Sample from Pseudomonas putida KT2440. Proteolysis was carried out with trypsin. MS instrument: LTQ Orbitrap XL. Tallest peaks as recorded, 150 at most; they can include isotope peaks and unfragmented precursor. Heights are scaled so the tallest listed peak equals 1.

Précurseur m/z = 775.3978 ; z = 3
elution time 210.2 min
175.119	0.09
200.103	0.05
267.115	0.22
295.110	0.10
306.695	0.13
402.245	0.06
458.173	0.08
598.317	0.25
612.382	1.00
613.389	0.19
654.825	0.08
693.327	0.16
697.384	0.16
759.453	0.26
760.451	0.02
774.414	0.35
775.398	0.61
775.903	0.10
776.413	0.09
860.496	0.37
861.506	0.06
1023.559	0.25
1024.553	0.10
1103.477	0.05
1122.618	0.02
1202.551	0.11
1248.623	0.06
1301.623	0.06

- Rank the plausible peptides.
  MYYFPKGESVVYTFPLGIGR (prob. 0.99)

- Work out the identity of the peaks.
  y1 175.119
a2 267.115
b2 295.110
y6++ 306.695
y4 402.245
b3 458.173
int. PKGESV 598.317
y6 612.382
y6 iso1 613.389
y7 759.453
y7 iso1 760.451
prec+++ 775.398
y8 860.496
y8 iso1 861.506
y9 1023.559
y9 iso1 1024.553
b9 1103.477
y10 1122.618
b10 1202.551
b11 1301.623